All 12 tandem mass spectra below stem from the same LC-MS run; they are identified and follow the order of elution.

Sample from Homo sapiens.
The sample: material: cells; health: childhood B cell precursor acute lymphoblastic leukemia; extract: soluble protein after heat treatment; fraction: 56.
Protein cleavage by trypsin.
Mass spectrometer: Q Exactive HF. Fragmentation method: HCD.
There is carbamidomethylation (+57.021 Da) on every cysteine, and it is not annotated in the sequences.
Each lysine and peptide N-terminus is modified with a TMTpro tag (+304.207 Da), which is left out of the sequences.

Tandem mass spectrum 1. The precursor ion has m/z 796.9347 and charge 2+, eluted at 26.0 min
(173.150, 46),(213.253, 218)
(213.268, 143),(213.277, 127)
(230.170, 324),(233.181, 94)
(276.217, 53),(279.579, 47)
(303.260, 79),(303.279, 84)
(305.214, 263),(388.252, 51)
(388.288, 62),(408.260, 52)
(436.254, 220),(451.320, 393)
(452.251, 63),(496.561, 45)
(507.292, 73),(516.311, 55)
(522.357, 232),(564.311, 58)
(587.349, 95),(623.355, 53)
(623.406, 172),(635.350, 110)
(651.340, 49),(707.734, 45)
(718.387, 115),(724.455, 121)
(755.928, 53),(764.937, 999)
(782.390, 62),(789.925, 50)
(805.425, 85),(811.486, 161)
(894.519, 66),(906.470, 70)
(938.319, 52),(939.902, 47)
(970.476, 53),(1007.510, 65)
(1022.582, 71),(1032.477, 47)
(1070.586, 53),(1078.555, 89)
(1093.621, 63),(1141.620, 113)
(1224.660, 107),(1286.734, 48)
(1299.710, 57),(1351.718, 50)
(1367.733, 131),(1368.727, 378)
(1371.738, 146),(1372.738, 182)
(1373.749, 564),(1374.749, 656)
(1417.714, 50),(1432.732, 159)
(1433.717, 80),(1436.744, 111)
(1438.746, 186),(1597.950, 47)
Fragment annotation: 305.214 = intact tag | 408.260 = a1 | 436.254 = b1 | 451.320 = y1 | 507.292 = b2 | 522.357 = y2 | 564.311 = b3 | 623.406 = y3 | 635.350 = b4 | 718.387 = b5-CH4SO | 724.455 = y4 | 764.937 = precursor-CH4SO(2+) | 782.390 = b5 | 805.425 = b6-CH4SO | 811.486 = y5 | 894.519 = y6-CH4SO | 906.470 = b7-CH4SO | 970.476 = b7 | 1007.510 = b8-CH4SO | 1022.582 = y8-CH4SO | 1078.555 = b9-CH4SO | 1093.621 = y9-CH4SO
Call: MAGAM(ox)STTAK, probability 0.85 / M(ox)AGAMSTTAK, probability 0.15
Modified residues: oxidation on M5
Elemental formula: C54[13C]14H119N13[15N]4O21S2
Calculated mass: 1591.8559 Da
Precursor error: -0.7 ppm
Intensity explained: 41%
Bonds covered: 9 of 9

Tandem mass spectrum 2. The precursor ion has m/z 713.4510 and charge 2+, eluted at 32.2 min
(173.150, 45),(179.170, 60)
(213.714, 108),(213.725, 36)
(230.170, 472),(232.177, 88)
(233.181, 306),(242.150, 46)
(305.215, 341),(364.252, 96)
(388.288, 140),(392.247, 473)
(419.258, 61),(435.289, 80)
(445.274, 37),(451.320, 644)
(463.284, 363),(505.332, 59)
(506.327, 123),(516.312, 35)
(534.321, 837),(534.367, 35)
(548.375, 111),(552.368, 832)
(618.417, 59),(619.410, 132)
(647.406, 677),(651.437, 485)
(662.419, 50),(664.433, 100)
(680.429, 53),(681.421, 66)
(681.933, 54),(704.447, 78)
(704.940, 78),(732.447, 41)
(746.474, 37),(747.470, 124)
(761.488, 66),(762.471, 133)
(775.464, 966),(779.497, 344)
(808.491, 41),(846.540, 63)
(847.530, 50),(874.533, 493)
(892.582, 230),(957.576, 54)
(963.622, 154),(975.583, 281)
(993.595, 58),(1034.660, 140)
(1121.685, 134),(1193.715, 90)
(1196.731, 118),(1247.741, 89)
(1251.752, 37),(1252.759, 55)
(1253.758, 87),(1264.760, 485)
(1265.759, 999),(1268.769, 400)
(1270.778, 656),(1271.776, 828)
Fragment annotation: 242.150 = internal LQ | 305.215 = intact tag | 364.252 = a1 | 392.247 = b1 | 435.289 = a2 | 445.274 = b2-H2O | 451.320 = y1 | 463.284 = b2 | 506.327 = a3 | 516.312 = b3-H2O | 534.321 = b3 | 552.368 = y2 | 619.410 = a4 | 647.406 = b4 | 651.437 = y3 | 704.447 = precursor-H2O(2+) | 704.940 = precursor-NH3(2+) | 747.470 = a5 | 761.488 = y4-H2O | 762.471 = y4-NH3 | 775.464 = b5 | 779.497 = y4 | 846.540 = a6 | 874.533 = b6 | 892.582 = y5 | 957.576 = b7-H2O | 963.622 = y6 | 975.583 = b7 | 1034.660 = y7
Call: SAALQVTK, probability 0.99
Modified residues: only the fixed ones
Elemental formula: C51[13C]14H114N12[15N]4O18
Calculated mass: 1424.8848 Da
Precursor error: +1.8 ppm
Intensity explained: 58%
Bonds covered: 7 of 7

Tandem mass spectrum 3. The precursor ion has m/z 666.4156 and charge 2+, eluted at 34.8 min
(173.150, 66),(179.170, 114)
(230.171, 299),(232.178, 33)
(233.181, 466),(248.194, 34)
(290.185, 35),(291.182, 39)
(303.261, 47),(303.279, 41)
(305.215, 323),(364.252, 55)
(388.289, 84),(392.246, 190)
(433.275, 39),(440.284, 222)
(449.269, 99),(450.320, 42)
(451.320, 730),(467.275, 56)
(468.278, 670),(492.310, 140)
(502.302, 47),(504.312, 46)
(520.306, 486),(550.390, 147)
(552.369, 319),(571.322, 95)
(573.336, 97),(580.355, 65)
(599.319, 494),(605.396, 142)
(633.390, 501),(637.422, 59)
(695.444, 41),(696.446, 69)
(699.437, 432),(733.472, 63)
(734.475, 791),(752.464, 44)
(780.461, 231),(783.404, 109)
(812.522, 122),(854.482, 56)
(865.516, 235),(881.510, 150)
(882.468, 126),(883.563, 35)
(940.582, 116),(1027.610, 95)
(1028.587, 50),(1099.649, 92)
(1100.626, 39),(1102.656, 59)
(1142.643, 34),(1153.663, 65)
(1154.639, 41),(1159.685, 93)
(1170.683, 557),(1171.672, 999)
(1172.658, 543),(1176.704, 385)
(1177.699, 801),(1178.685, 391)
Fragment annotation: 305.215 = intact tag | 364.252 = a1 | 392.246 = b1 | 433.275 = y5-H2O(2+) | 449.269 = b2 | 451.320 = y1 | 492.310 = a3 | 520.306 = b3 | 552.369 = y2 | 605.396 = a4 | 633.390 = b4 | 699.437 = y3 | 752.464 = a5 | 780.461 = b5 | 812.522 = y4 | 881.510 = b6 | 883.563 = y5 | 940.582 = y6
Call: SGAIFTK, probability 0.99
Modified residues: only the fixed ones
Elemental formula: C49[13C]14H104N10[15N]4O16
Calculated mass: 1330.8106 Da
Precursor error: +4.6 ppm
Intensity explained: 32%
Bonds covered: 6 of 6

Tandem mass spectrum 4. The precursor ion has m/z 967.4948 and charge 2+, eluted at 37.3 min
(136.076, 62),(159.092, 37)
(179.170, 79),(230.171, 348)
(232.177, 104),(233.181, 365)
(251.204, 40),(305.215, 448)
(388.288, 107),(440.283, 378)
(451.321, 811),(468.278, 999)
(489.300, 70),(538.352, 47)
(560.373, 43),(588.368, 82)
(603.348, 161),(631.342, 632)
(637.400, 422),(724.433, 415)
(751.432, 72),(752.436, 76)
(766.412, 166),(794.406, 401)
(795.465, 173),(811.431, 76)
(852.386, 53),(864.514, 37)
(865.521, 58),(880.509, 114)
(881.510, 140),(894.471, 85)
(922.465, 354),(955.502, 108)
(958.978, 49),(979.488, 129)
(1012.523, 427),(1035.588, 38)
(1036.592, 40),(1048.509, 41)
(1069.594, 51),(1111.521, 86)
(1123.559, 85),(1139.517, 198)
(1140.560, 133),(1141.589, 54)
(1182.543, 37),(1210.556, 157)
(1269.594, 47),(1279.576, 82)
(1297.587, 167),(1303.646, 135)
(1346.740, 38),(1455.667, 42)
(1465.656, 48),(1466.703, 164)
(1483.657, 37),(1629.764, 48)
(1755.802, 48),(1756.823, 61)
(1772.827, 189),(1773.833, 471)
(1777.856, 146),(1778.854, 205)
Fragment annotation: 136.076 = immonium Y | 159.092 = immonium W | 305.215 = intact tag | 440.283 = a1 | 451.321 = y1 | 468.278 = b1 | 603.348 = a2 | 631.342 = b2 | 637.400 = y2 | 724.433 = y3 | 766.412 = a3 | 794.406 = b3 | 795.465 = y4 | 894.471 = a4 | 922.465 = b4 | 955.502 = y5 | 958.978 = precursor-NH3(2+) | 979.488 = b5 | 1012.523 = y6 | 1111.521 = a6 | 1123.559 = y7-NH3 | 1139.517 = b6 | 1210.556 = b7 | 1269.594 = a8 | 1279.576 = b8-H2O | 1297.587 = b8 | 1303.646 = y8 | 1455.667 = a9 | 1465.656 = b9-H2O | 1466.703 = y9 | 1483.657 = b9
Call: YYYQGCASWK, probability 0.99
Modified residues: only the fixed ones
Elemental formula: C78[13C]14H130N16[15N]4O23S
Calculated mass: 1932.9690 Da
Precursor error: +3.2 ppm
Intensity explained: 68%
Bonds covered: 9 of 9

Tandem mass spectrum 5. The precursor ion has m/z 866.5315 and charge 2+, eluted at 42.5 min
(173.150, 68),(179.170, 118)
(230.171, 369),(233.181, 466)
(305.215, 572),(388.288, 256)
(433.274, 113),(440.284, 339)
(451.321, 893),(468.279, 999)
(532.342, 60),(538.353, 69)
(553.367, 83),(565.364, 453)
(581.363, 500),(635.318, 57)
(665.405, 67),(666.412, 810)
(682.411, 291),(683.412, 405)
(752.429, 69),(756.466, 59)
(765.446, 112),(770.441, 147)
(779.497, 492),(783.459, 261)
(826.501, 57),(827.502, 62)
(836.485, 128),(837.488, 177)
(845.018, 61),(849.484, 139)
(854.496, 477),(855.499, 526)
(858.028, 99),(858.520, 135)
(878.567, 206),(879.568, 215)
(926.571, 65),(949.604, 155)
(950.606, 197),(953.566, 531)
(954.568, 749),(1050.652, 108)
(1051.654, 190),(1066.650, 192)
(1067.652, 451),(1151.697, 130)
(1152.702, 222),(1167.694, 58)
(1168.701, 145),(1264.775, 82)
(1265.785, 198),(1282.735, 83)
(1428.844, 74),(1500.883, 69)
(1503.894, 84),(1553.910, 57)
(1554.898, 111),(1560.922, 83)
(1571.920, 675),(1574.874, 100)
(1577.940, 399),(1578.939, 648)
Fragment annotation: 305.215 = intact tag | 440.284 = a1 | 451.321 = y1 | 468.279 = b1 | 553.367 = a2 | 565.364 = y2 | 581.363 = b2 | 666.412 = y3 | 682.411 = b3 | 765.446 = b4-H2O | 779.497 = y4 | 783.459 = b4 | 826.501 = a5 | 836.485 = b5-H2O | 854.496 = b5 | 878.567 = y5 | 879.568 = y5 iso1 | 949.604 = y6 | 953.566 = b6 | 1050.652 = y7 | 1066.650 = b7 | 1151.697 = y8 | 1167.694 = b8 | 1264.775 = y9
Call: YLTTAVITNK, probability 0.99
Modified residues: only the fixed ones
Elemental formula: C67[13C]14H136N14[15N]4O22
Calculated mass: 1731.0428 Da
Precursor error: +3.3 ppm
Intensity explained: 50%
Bonds covered: 9 of 9

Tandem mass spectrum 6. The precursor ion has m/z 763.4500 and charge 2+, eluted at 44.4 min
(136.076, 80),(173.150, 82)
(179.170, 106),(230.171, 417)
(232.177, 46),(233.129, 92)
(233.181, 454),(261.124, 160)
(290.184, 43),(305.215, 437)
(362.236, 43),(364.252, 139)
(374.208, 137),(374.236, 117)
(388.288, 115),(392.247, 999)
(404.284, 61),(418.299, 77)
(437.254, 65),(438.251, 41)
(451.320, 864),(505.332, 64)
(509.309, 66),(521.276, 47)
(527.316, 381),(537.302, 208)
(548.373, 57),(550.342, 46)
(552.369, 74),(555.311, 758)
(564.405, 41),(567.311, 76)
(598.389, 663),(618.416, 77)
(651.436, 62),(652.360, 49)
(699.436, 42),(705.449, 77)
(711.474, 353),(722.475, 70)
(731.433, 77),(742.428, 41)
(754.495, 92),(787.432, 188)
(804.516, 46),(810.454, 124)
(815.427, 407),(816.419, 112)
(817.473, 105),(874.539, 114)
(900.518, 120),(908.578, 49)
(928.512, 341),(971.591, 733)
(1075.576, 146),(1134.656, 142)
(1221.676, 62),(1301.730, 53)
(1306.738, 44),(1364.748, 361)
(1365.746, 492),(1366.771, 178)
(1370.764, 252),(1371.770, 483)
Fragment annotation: 136.076 = immonium Y | 233.129 = internal YP-CO | 261.124 = internal YP | 305.215 = intact tag | 364.252 = a1 | 374.208 = internal PYL | 392.247 = b1 | 451.320 = y1 | 521.276 = internal PYLF | 527.316 = a2 | 537.302 = b2-H2O | 555.311 = b2 | 598.389 = y2 | 652.360 = b3 | 711.474 = y3 | 787.432 = a4 | 815.427 = b4 | 874.539 = y4 | 900.518 = a5 | 928.512 = b5 | 971.591 = y5 | 1075.576 = b6 | 1134.656 = y6
Call: SYPYLFK, probability 0.99
Modified residues: only the fixed ones
Elemental formula: C63[13C]14H114N10[15N]4O17
Calculated mass: 1524.8837 Da
Precursor error: +1.1 ppm
Intensity explained: 60%
Bonds covered: 6 of 6

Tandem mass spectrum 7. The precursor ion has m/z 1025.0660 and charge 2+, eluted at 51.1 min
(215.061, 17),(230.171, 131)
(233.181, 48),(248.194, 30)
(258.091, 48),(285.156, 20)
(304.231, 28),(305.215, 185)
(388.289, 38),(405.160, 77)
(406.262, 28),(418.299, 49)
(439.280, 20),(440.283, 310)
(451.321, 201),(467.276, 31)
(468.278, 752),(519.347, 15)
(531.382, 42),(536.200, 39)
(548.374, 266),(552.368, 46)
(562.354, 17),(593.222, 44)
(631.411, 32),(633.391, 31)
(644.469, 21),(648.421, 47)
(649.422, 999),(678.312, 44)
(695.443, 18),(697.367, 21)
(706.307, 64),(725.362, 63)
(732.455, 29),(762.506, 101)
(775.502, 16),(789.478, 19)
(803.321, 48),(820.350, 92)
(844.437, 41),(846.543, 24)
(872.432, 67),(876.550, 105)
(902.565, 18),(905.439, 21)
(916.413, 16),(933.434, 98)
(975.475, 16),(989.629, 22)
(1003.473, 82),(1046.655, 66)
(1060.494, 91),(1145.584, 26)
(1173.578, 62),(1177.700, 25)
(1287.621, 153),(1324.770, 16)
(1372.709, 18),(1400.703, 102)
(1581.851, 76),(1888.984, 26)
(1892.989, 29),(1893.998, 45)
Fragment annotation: 258.091 = internal PC | 285.156 = internal GIN | 305.215 = intact tag | 405.160 = internal PCF | 440.283 = a1 | 451.321 = y1 | 468.278 = b1 | 536.200 = internal PCFM | 552.368 = y2 | 593.222 = internal PCFMG | 631.411 = y3-H2O | 649.422 = y3 | 697.367 = a3 | 706.307 = internal PCFMGI | 725.362 = b3 | 762.506 = y4 | 844.437 = a4 | 872.432 = b4 | 876.550 = y5 | 975.475 = a5 | 989.629 = y6 | 1003.473 = b5 | 1046.655 = y7 | 1060.494 = b6 | 1145.584 = a7 | 1173.578 = b7 | 1177.700 = y8 | 1287.621 = b8 | 1324.770 = y9 | 1372.709 = a9 | 1400.703 = b9 | 1581.851 = y11
Call: YPCFMGINIPTK, probability 0.99
Modified residues: only the fixed ones
Elemental formula: C82[13C]14H151N17[15N]4O23S2
Calculated mass: 2048.1084 Da
Precursor error: +4.4 ppm
Intensity explained: 74%
Bonds covered: 10 of 11

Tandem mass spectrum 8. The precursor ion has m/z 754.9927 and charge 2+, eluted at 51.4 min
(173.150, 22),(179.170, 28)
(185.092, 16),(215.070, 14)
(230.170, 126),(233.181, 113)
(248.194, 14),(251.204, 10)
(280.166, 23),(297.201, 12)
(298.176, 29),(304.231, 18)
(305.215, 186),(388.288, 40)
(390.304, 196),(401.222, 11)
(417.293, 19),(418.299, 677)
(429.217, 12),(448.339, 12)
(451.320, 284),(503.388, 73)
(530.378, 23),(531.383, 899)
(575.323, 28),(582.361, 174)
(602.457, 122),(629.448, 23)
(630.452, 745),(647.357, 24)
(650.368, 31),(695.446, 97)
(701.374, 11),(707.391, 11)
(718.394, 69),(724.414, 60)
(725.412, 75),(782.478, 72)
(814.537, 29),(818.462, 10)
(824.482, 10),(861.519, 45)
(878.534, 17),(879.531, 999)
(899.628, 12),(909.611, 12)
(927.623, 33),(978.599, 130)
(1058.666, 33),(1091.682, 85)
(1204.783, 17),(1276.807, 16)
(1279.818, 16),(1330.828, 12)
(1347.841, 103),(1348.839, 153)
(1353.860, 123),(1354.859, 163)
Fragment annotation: 185.092 = internal PS | 280.166 = internal PSL-H2O | 298.176 = internal PSL | 305.215 = intact tag | 390.304 = a1 | 418.299 = b1 | 429.217 = internal PSLM | 451.320 = y1 | 503.388 = a2 | 531.383 = b2 | 582.361 = y2 | 602.457 = a3 | 630.452 = b3 | 695.446 = y3 | 782.478 = y4 | 814.537 = b5 | 861.519 = y5-H2O | 879.531 = y5 | 899.628 = a6 | 909.611 = b6-H2O | 927.623 = b6 | 978.599 = y6 | 1058.666 = b7 | 1091.682 = y7
Call: LLVPSLMK, probability 0.99
Modified residues: only the fixed ones
Elemental formula: C58[13C]14H127N11[15N]4O16S
Calculated mass: 1507.9657 Da
Precursor error: +3.4 ppm
Intensity explained: 78%
Bonds covered: 7 of 7

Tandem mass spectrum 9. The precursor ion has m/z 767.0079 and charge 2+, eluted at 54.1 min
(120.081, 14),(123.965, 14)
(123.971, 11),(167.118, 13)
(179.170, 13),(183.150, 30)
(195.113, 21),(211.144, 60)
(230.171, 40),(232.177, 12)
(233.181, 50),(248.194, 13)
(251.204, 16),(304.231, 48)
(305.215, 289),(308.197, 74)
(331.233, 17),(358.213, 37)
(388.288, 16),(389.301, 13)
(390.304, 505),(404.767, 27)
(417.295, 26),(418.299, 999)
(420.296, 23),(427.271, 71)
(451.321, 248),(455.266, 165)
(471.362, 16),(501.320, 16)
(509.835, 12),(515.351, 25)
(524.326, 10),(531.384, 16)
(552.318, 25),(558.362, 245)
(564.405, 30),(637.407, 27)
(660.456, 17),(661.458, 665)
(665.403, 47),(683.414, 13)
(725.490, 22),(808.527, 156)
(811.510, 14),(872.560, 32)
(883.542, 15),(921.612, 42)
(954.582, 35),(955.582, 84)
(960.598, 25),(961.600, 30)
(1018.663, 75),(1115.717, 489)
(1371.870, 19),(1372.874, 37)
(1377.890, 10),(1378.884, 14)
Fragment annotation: 120.081 = immonium F | 167.118 = internal PP-CO | 183.150 = internal PL-CO | 195.113 = internal PP | 211.144 = internal PL | 305.215 = intact tag | 308.197 = internal PPL | 358.213 = internal PLF | 390.304 = a1 | 404.767 = y4(2+) | 418.299 = b1 | 451.321 = y1 | 455.266 = internal PPLF | 501.320 = y6-NH3(2+) | 509.835 = y6(2+) | 515.351 = b2 | 552.318 = internal PPLFP | 558.362 = y7(2+) | 564.405 = y2 | 661.458 = y3 | 665.403 = internal PPLFPI | 725.490 = b4 | 808.527 = y4 | 872.560 = b5 | 921.612 = y5 | 1018.663 = y6 | 1115.717 = y7
Call: IPPLFPIK, probability 0.99
Modified residues: only the fixed ones
Elemental formula: C64[13C]14H127N11[15N]4O15
Calculated mass: 1531.9987 Da
Precursor error: +1.6 ppm
Intensity explained: 85%
Bonds covered: 7 of 7

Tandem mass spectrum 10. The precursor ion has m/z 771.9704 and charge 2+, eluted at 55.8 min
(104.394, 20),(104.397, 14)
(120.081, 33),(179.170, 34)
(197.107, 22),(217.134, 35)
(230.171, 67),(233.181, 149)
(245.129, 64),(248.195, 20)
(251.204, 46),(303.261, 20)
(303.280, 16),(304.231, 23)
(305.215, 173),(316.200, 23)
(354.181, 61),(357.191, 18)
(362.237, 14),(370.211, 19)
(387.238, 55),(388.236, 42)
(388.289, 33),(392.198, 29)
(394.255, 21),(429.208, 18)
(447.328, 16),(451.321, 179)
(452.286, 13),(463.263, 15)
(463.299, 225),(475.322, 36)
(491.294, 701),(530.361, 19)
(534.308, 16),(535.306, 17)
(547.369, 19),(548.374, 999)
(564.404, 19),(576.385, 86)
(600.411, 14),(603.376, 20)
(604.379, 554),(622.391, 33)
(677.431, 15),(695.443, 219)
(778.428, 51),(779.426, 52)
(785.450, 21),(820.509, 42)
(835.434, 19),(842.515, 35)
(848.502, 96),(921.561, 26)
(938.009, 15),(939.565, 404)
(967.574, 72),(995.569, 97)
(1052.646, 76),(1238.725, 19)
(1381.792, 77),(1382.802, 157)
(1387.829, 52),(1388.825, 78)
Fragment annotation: 120.081 = immonium F | 217.134 = internal PF-CO | 245.129 = internal PF | 305.215 = intact tag | 392.198 = internal PFF | 451.321 = y1 | 463.299 = a1 | 491.294 = b1 | 530.361 = y2-H2O | 548.374 = y2 | 576.385 = a2 | 604.379 = b2 | 677.431 = y3-H2O | 695.443 = y3 | 820.509 = a4 | 842.515 = y4 | 848.502 = b4 | 939.565 = y5 | 967.574 = a5 | 995.569 = b5 | 1052.646 = y6
Call: WLPFFPK, probability 0.99
Modified residues: only the fixed ones
Elemental formula: C67[13C]14H117N11[15N]4O14
Calculated mass: 1541.9256 Da
Precursor error: +0.5 ppm
Intensity explained: 73%
Bonds covered: 6 of 6

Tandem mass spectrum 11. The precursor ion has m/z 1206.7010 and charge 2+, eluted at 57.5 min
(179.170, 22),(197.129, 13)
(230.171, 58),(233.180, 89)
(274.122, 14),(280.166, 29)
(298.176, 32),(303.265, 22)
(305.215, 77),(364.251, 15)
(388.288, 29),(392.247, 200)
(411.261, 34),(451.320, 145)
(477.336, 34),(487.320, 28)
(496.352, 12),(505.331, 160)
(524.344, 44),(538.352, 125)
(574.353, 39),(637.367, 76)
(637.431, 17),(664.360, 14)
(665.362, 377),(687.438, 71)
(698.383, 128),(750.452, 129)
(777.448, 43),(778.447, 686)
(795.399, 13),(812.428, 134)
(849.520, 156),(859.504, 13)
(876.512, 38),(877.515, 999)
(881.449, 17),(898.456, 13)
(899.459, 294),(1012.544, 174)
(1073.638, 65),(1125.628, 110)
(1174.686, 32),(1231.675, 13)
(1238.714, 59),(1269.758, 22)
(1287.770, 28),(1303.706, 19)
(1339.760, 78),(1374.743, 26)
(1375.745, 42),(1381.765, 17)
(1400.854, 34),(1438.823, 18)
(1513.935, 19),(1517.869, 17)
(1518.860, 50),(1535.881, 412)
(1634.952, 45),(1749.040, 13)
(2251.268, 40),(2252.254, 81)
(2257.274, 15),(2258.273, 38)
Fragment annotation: 197.129 = internal VP | 274.122 = internal LC | 280.166 = internal PVT-H2O | 298.176 = internal PVT | 305.215 = intact tag | 364.251 = a1 | 392.247 = b1 | 411.261 = internal PVTL | 451.320 = y1 | 477.336 = a2 | 487.320 = b2-H2O | 505.331 = b2 | 524.344 = internal PVTLL | 538.352 = y2 | 637.367 = a3 | 637.431 = internal PVTLLL | 665.362 = b3 | 698.383 = y3 | 750.452 = a4 | 778.447 = b4 | 795.399 = y4-NH3 | 812.428 = y4 | 849.520 = a5 | 859.504 = b5-H2O | 877.515 = b5 | 881.449 = y5-H2O | 899.459 = y5 | 1012.544 = y6 | 1073.638 = b7 | 1125.628 = y7 | 1174.686 = b8 | 1238.714 = y8 | 1269.758 = b9-H2O | 1287.770 = b9 | 1339.760 = y9 | 1400.854 = b10 | 1438.823 = y10 | 1513.935 = b11 | 1517.869 = y11-H2O | 1518.860 = y11-NH3 | 1535.881 = y11 | 1634.952 = y12
Call: SLCLVPVTLLLSNCSK, probability 0.99
Modified residues: only the fixed ones
Elemental formula: C94[13C]14H188N22[15N]4O30S2
Calculated mass: 2411.3777 Da
Precursor error: +4.0 ppm
Intensity explained: 87%
Bonds covered: 15 of 15

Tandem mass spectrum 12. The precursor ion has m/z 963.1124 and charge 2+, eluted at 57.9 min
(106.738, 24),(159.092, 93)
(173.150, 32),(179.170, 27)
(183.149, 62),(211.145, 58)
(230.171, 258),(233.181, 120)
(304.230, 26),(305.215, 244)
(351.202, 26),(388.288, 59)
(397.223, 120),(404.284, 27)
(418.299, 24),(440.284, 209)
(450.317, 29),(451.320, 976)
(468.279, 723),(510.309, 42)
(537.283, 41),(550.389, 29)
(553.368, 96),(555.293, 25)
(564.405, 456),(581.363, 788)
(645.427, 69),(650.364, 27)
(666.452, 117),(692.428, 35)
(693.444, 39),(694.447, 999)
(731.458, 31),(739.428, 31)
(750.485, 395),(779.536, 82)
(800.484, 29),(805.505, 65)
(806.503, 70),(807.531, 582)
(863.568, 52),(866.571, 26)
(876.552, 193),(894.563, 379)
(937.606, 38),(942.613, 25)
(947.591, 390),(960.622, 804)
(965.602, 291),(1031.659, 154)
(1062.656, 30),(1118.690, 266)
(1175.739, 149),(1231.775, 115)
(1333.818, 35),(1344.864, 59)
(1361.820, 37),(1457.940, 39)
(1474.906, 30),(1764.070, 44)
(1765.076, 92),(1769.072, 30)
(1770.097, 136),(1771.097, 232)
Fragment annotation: 159.092 = immonium W | 183.149 = internal PL-CO | 211.145 = internal PL | 305.215 = intact tag | 397.223 = internal PLW | 440.284 = a1 | 451.320 = y1 | 468.279 = b1 | 510.309 = internal PLWI | 553.368 = a2 | 564.405 = y2 | 581.363 = b2 | 666.452 = a3 | 694.447 = b3 | 750.485 = y3 | 779.536 = a4 | 807.531 = b4 | 863.568 = y4 | 866.571 = a5 | 876.552 = b5-H2O | 894.563 = b5 | 937.606 = a6 | 947.591 = b6-H2O | 960.622 = y5 | 965.602 = b6 | 1031.659 = y6 | 1062.656 = b7 | 1118.690 = y7 | 1175.739 = b8 | 1231.775 = y8 | 1333.818 = a9 | 1344.864 = y9 | 1361.820 = b9 | 1457.940 = y10 | 1474.906 = b10
Call: YLLISAPLWIK, probability 0.99
Modified residues: only the fixed ones
Elemental formula: C83[13C]14H155N15[15N]4O20
Calculated mass: 1924.2047 Da
Precursor error: +2.9 ppm
Intensity explained: 84%
Bonds covered: 10 of 10